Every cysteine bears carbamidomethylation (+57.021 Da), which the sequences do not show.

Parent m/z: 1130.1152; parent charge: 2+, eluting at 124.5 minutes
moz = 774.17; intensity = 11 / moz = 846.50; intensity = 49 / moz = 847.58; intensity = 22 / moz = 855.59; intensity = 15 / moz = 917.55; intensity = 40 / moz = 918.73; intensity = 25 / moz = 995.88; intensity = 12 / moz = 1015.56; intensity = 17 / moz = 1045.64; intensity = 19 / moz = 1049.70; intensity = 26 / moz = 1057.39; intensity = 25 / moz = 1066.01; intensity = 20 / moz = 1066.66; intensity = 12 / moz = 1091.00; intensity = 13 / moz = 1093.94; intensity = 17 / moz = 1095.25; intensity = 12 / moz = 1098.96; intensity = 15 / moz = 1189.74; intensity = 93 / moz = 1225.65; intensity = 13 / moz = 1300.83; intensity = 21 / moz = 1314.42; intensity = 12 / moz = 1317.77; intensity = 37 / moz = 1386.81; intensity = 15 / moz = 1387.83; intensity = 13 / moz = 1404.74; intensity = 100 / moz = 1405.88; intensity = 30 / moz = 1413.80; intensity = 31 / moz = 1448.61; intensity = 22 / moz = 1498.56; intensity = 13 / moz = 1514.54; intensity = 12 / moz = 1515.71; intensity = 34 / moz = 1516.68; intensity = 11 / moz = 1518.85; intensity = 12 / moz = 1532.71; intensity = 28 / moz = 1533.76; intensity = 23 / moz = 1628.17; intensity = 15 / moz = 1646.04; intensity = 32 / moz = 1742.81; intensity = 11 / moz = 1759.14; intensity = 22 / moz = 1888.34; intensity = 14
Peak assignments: {"y_8": 846.50, "y_9": 917.55, "y_10": 1045.64, "y_12": 1189.74, "y_13": 1317.77, "y_14": 1404.74, "y_15": 1532.71, "y_16": 1646.04, "y_17": 1759.14, "y_20^2": 1015.56, "b_8": 855.59, "b_14": 1413.80, "b_18": 1742.81, "y_14-H2O": 1386.81, "y_8+i": 847.58, "y_9+i": 918.73, "y_14-H2O+i": 1387.83, "y_14+i": 1405.88, "y_15+i": 1533.76}
Best match: KTAAELLQSQGSQAGGSQTLKR - near certain
Chemical formula: C93H163N31O34; Calculated mass: 2258.1979 Da; Error: +8.0 ppm; Explained intensity: 65%; Bonds covered: 11 of 21; Protein match: Septin-6 (SEPTIN6, Q14141); Protein positions: 400-421; Organism: Homo sapiens; Precursor neutral mass: 2258.216 Da

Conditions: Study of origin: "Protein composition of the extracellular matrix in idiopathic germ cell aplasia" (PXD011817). Sample from Homo sapiens. Recorded for this sample: material: testis decellularized extracellular matrix; clinical group: idiopathic non-obstructive azoospermia; extract: urea/thiourea/CHAPS/Zwittergent solubilized ECM proteins, tryptic FASP digest. Cleavage enzyme: trypsin. Spectra from LTQ Orbitrap. The fragment scans are low resolution (about ±0.5 m/z).